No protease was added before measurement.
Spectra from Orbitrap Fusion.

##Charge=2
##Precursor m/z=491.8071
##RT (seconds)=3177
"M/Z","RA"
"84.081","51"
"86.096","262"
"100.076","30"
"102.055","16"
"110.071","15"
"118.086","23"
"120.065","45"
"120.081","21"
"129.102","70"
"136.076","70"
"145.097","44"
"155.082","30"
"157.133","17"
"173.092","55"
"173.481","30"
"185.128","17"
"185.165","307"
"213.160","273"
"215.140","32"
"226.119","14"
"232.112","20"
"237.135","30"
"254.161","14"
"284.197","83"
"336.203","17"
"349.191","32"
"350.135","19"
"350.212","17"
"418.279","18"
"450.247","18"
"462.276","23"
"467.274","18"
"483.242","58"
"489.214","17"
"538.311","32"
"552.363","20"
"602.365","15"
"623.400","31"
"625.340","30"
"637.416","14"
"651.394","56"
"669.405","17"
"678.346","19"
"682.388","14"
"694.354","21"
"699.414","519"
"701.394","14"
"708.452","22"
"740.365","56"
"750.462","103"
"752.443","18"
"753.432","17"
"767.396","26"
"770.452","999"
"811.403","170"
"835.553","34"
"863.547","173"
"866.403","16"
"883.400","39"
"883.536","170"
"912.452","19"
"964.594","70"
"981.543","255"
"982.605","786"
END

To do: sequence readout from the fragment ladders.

Charge 2+ and m/z 491.8071 put the neutral mass of the precursor at 981.600 Da.

y series, C-terminal residue first, counted from water plus a proton (19.018):
y1 120.065: +101.047 = T
y(n) 602.365: +482.300 = an open gap
y(n) 699.414: +97.049 = P
y(n) 770.452: +71.038 = A
y(n) 883.536: +113.084 = L/I
Subtract the last y ion from the whole peptide (MH+): 99.07 = V

Take a proton (1.007) as the start and read the b series from the N-terminus:
b2 213.160: +212.153 = a gap that could be L/I + V
b3 284.197: +71.037 = A
b(n) 750.462: +466.265 = an open gap
b(n) 863.547: +113.085 = L/I
Step from the final b ion to the whole peptide (MH+ - H2O): 101.05 = T

Across the two ladders, b 750.462 to the complement of y 602.365: 369.21 = an open gap

So far the sequence reads VLAP[369.21]LT, with masses in place of the unread parts. L is written for L/I.

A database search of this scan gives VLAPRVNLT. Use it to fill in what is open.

369.21: RVN, 369.212 by calculation
The whole peptide comes to 981.597 Da, against 981.600 measured.

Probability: 0.99
Peak annotations: y1 120.065 | y5 602.365 | y6 699.414 | y6^2 350.212 | y7 770.452 | y8 883.536 | b2 213.160 | b3 284.197 | b7 750.462 | b8 863.547 | y1-H2O 102.055 | y2-H2O 215.140 | y6-NH3 682.388 | y7-H2O 752.443 | y7-NH3 753.432 | a2 185.165 | a8 835.553 | prec 982.605 | LA-CO internal 157.133 | LA internal 185.128 | PR internal 254.161 | PRVN internal 467.274 | immonium L/I 86.096
Likely co-fragmented peptide: ATADYICKV (2+, m/z 492.25): y1 118.086 | b2 173.092 | y3 349.191 | y4 462.276 | y5 625.340 | y6 740.365 | y7 811.403 | b8 866.403 | y8 912.452